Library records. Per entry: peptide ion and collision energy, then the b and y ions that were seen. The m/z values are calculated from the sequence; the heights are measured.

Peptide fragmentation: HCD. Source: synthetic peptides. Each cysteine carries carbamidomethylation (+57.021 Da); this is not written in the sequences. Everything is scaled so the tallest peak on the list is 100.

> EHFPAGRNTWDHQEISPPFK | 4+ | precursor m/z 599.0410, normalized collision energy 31
pk 147.113 48 (y1)
pk 267.109 96 (b2)
pk 294.181 14 (y2)
pk 391.234 19 (y3)
pk 414.177 52 (b3)
pk 483.553 8 (b12^3)
pk 488.287 67 (y4)
pk 526.240 14 (b13^3)
pk 541.785 23 (y9^2)
pk 569.254 19 (b14^3)
pk 575.319 40 (y5)
pk 582.267 21 (b5)
pk 606.948 5 (b15^3)
pk 635.959 11 (b16^3)
pk 656.297 26 (b11^2)
pk 660.662 100 (y17^3)
pk 668.310 7 (b17^3)
pk 688.403 22 (y6)
pk 709.685 78 (y18^3)
pk 724.826 7 (b12^2)
pk 795.390 5 (b7)
pk 817.445 38 (y7)
pk 853.377 7 (b14^2)
pk 945.504 18 (y8)
pk 1010.480 5 (b9)
pk 1197.590 4 (y10)
pk 1311.587 8 (b11)

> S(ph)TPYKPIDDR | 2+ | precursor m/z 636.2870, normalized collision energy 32
pk 175.119 19 (y1)
pk 290.146 62 (y2)
pk 308.158 1 (y5^2)
pk 372.206 5 (y6^2)
pk 405.173 2 (y3)
pk 453.738 1 (y7^2)
pk 502.264 29 (y8^2)
pk 518.257 2 (y4)
pk 552.788 4 (y9^2)
pk 615.310 100 (y5)
pk 743.405 20 (y6)
pk 906.468 39 (y7)
pk 1003.521 9 (y8)

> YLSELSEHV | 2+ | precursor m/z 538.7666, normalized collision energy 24
pk 255.145 4 (y2)
pk 277.155 33 (b2)
pk 364.187 4 (b3)
pk 384.188 2 (y3)
pk 400.693 2 (y7^2)
pk 457.235 2 (y8^2)
pk 471.220 9 (y4)
pk 480.227 2 (b8^2)
pk 493.229 2 (b4)
pk 584.304 9 (y5)
pk 606.313 2 (b5)
pk 713.346 7 (y6)
pk 800.378 100 (y7)
pk 913.463 9 (y8)

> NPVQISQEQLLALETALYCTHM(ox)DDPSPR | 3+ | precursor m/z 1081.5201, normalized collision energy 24
pk 175.119 8 (y1)
pk 212.103 19 (b2)
pk 311.171 50 (b3)
pk 439.230 58 (b4)
pk 456.257 92 (y4)
pk 552.314 50 (b5)
pk 571.283 8 (y5)
pk 639.346 8 (b6)
pk 697.777 4 (y11^2)
pk 754.319 4 (y12^2)
pk 833.346 4 (y7)
pk 840.361 8 (y14^2)
pk 896.447 8 (b8)
pk 904.883 4 (y15^2)
pk 970.405 8 (y8)
pk 996.943 12 (y17^2)
pk 1024.506 8 (b9)
pk 1053.485 12 (y18^2)
pk 1110.027 12 (y19^2)
pk 1137.590 4 (b10)
pk 1174.057 12 (y20^2)
pk 1231.483 4 (y10)
pk 1238.578 23 (y21^2)
pk 1250.674 8 (b11)
pk 1279.125 12 (b22^2)
pk 1302.607 15 (y22^2)
pk 1321.711 8 (b12)
pk 1336.638 8 (b23^2)
pk 1346.123 100 (y23^2)
pk 1394.152 15 (b24^2)
pk 1402.665 69 (y24^2)
pk 1466.694 65 (y25^2)
pk 1516.229 8 (y26^2)
pk 1578.667 4 (y13)

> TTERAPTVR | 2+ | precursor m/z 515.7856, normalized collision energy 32
pk 175.119 100 (y1)
pk 203.103 26 (b2)
pk 350.217 61 (y6^2)
pk 414.738 17 (y7^2)
pk 465.262 8 (y8^2)
pk 472.288 42 (y4)
pk 488.246 19 (b4)
pk 543.325 48 (y5)
pk 757.384 25 (b7)
pk 828.469 28 (y7)
pk 856.452 50 (b8)

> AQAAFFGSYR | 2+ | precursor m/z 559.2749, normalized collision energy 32
pk 136.074 2 (Y immonium)
pk 175.119 7 (y1)
pk 200.103 71 (b2)
pk 271.140 36 (b3)
pk 338.182 2 (y2)
pk 342.177 6 (b4)
pk 425.214 3 (y3)
pk 482.236 25 (y4)
pk 489.246 1 (b5)
pk 629.304 36 (y5)
pk 776.373 44 (y6)
pk 847.410 44 (y7)
pk 918.447 100 (y8)

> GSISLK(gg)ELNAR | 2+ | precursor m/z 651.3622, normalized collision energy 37
pk 145.061 5 (b2)
pk 175.119 15 (y1)
pk 246.156 11 (y2)
pk 258.145 6 (b3)
pk 345.177 13 (b4)
pk 360.199 21 (y3)
pk 422.735 11 (y6^2)
pk 458.261 1 (b5)
pk 473.283 39 (y4)
pk 479.277 6 (y7^2)
pk 522.793 3 (y8^2)
pk 602.326 79 (y5)
pk 700.399 1 (b6)
pk 844.464 90 (y6)
pk 957.548 42 (y7)
pk 1044.580 100 (y8)
pk 1157.664 4 (y9)

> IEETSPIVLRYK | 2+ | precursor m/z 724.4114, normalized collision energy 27
pk 147.113 3 (y1)
pk 243.134 50 (b2)
pk 310.176 5 (y2)
pk 372.177 20 (b3)
pk 444.787 9 (y7^2)
pk 466.277 10 (y3)
pk 473.224 8 (b4)
pk 488.303 7 (y8^2)
pk 538.827 11 (y9^2)
pk 560.256 8 (b5)
pk 579.361 17 (y4)
pk 603.348 34 (y10^2)
pk 657.309 1 (b6)
pk 667.869 29 (y11^2)
pk 678.430 14 (y5)
pk 770.393 1 (b7)
pk 791.514 3 (y6)
pk 869.461 2 (b8)
pk 888.567 100 (y7)
pk 975.599 36 (y8)
pk 1076.646 27 (y9)
pk 1138.647 4 (b10)
pk 1205.689 31 (y10)
pk 1301.710 2 (b11)
pk 1334.731 6 (y11)

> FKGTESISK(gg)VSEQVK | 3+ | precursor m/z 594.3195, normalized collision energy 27
pk 147.113 17 (y1)
pk 246.181 9 (y2)
pk 276.171 19 (b2)
pk 325.661 2 (b6^2)
pk 333.192 1 (b3)
pk 345.195 2 (y6^2)
pk 374.240 7 (y3)
pk 425.719 2 (b8^2)
pk 434.240 3 (b4)
pk 466.264 20 (y7^2)
pk 503.282 12 (y4)
pk 509.780 43 (y8^2)
pk 546.788 14 (b9^2)
pk 563.282 10 (b5)
pk 566.322 4 (y9^2)
pk 590.314 100 (y5)
pk 596.322 14 (b10^2)
pk 609.838 6 (y10^2)
pk 639.838 6 (b11^2)
pk 650.314 21 (b6)
pk 674.359 3 (y11^2)
pk 689.383 87 (y6)
pk 704.359 4 (b12^2)
pk 724.883 9 (y12^2)
pk 753.394 52 (y13^2)
pk 763.398 31 (b7)
pk 768.389 8 (b13^2)
pk 817.441 15 (y14^2)
pk 817.923 12 (b14^2)
pk 850.430 13 (b8)
pk 931.521 17 (y7)
pk 1018.553 39 (y8)
pk 1092.568 5 (b9)
pk 1131.637 3 (y9)
pk 1218.669 4 (y10)

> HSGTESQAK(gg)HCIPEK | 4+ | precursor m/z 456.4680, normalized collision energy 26
pk 147.113 13 (y1)
pk 187.108 4 (y3^2)
pk 225.098 12 (b2)
pk 256.609 5 (b5^2)
pk 282.120 10 (b3)
pk 300.125 12 (b6^2)
pk 373.208 68 (y3)
pk 383.167 45 (b4)
pk 392.195 6 (y6^2)
pk 437.887 35 (y10^3)
pk 512.210 86 (b5)
pk 513.263 29 (y7^2)
pk 516.572 5 (b13^3)
pk 548.782 100 (y8^2)
pk 559.586 18 (b14^3)
pk 562.602 5 (y14^3)
pk 589.271 11 (b10^2)
pk 599.242 18 (b6)
pk 612.811 30 (y9^2)
pk 646.323 17 (y5)
pk 656.327 84 (y10^2)
pk 720.849 7 (y11^2)
pk 725.828 9 (b12^2)
pk 727.301 7 (b7)
pk 783.382 14 (y6)